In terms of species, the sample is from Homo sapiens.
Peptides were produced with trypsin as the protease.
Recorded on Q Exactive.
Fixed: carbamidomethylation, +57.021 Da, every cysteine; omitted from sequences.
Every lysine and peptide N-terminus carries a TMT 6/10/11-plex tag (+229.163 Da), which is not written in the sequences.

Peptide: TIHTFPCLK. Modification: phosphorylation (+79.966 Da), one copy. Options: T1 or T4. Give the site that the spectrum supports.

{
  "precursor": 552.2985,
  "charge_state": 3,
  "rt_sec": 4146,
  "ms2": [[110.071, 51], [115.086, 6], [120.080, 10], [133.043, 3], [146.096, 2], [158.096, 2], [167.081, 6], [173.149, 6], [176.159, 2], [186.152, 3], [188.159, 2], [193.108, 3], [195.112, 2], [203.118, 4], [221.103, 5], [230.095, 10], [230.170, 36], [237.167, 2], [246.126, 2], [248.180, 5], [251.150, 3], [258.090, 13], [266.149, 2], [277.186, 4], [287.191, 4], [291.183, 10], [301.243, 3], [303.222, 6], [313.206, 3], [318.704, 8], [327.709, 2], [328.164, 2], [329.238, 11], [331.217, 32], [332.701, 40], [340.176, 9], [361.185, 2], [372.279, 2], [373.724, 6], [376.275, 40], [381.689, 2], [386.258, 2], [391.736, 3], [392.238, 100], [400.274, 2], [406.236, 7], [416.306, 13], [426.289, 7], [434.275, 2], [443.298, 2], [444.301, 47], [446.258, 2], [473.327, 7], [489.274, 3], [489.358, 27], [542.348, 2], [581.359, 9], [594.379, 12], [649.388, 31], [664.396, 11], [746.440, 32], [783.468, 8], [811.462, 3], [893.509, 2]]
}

The fragment evidence, b_3++ at 291.183, b_1 at 331.217 and b_2 at 444.301, agrees with T4 but not with T1. Site: T4. Peptide: TIHT(ph)FPCLK.

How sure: very high
Peak identities: immonium H (110.071), b_2 (444.301), b_4-H3PO4++ (332.701), y_1 (376.275), tag ion (230.170), b_1 (331.217), y_4 (746.440), y_3 (649.388), y_2 (489.358), a_2 (416.306), int(PC) (258.090), b_4-H3PO4 (664.396), int(PC-CO) (230.095), b_3++ (291.183), immonium F (120.080), b_3 (581.359), b_2-H2O (426.289), b_5-H3PO4++ (406.236), y_4++ (373.724), a_1 (303.222), int(IH) (251.150), b_5-H3PO4 (811.462), immonium C(cam) (133.043), b_4++ (381.689), y_5 (893.509)